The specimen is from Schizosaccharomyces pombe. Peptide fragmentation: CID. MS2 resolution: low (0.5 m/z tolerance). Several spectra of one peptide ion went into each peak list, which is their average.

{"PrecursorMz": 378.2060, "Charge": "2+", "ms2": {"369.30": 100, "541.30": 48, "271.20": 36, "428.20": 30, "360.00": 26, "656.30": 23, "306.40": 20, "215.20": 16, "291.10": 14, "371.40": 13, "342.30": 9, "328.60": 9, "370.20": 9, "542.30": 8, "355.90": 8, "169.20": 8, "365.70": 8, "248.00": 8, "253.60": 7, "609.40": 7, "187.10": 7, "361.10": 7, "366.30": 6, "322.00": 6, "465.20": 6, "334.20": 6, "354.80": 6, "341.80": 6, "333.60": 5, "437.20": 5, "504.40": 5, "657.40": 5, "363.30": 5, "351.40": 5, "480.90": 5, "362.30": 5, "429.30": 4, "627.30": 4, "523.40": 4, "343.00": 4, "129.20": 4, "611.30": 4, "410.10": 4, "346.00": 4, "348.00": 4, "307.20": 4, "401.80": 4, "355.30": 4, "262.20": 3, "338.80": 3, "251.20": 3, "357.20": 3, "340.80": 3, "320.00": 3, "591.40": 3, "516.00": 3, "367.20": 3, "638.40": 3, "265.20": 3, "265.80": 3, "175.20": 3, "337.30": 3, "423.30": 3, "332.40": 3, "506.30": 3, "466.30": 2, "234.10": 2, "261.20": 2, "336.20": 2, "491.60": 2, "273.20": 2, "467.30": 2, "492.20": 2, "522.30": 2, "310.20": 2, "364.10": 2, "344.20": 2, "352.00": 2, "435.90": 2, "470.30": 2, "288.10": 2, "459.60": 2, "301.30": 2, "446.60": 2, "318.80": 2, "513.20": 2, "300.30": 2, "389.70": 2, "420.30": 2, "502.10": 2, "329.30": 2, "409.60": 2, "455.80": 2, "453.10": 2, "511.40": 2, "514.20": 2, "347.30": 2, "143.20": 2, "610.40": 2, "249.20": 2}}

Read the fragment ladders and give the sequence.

Since the precursor at m/z 378.2060 has charge 2+, its neutral mass is 754.397 Da.

The y-ion series, read from the C-terminus, with a start of 19.018 (water plus a proton):
y2 234.10: +215.08 = perhaps K/Q + S, or N + T (order unknown)
y3 291.10: +57.00 = G
y4 428.20: +137.10 = H
y5 541.30: +113.10 = L/I
y6 656.30: +115.00 = D
From the final y ion to the full peptide (MH+): 99.10 = V

b series, read from the N-terminus, starting from a proton (1.007):
b(n) 465.20: +464.19 = residues not identified by this step
b(n) 522.30: +57.10 = G
Last b -> MH+ - H2O (whole peptide): 215.09 = perhaps K/Q + S, or N + T (order unknown)

Result: VDLHG[215.08 Da], incomplete where a mass is shown. Leu and Ile weigh the same, so both are written L.

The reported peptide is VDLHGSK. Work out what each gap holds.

SK accounts for the 215.08 gap (calc. 215.127).
Its calculated mass is 754.397 Da, and the precursor gives 754.397.

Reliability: 99%
Fragment annotation:
y(2) +SK	234.10
y(3) +G	291.10
y(4) +H	428.20
y(5) +L	541.30
y(5)²⁺	271.20
y(6) +D	656.30
y(6)²⁺	328.60
b(4)	465.20
b(5) +G	522.30
b(3)-H2O	310.20
a(2)	187.10
precursor-H2O²⁺	369.30
y(4) 13C	429.30
b(4) 13C	466.30
y(5) 13C	542.30
y(6) 13C	657.40